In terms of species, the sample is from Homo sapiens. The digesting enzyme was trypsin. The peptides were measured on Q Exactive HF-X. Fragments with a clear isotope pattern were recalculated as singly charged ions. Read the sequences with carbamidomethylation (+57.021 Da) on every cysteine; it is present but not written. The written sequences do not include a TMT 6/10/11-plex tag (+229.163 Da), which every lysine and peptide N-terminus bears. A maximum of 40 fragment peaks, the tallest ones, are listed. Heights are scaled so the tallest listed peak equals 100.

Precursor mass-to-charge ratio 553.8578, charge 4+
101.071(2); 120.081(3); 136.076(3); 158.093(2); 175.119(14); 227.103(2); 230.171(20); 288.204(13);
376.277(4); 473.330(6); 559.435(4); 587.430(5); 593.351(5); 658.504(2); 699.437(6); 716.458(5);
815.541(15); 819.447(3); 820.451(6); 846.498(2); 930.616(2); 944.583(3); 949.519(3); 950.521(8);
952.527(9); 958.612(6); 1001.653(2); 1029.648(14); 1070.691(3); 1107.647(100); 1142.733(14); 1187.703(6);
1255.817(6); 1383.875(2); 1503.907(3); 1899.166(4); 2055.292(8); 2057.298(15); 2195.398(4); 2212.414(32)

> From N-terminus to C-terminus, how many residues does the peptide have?
14 amino acid residues.

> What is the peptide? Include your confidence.
KVNGTAIIQLPSKR
Est. probability: 0.99
Competing matches: -

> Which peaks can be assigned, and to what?
immonium Q at 101.071, y1-NH3 at 158.093, y1 at 175.119, whole tag at 230.171, a1 at 559.435, b1 at 587.430, a2 at 658.504, y4-NH3 at 699.437, y4 at 716.458, a5 at 930.616, b5 at 958.612, a6 at 1001.653, b6 at 1029.648, y7 at 1070.691, b7 at 1142.733, b8 at 1255.817, b9 at 1383.875, p at 2212.414

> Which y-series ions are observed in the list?
y1, y4 and y7.

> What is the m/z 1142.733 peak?
The identity of the m/z 1142.733 peak is b7: the first 7 residues (KVNGTAI), charge 1+.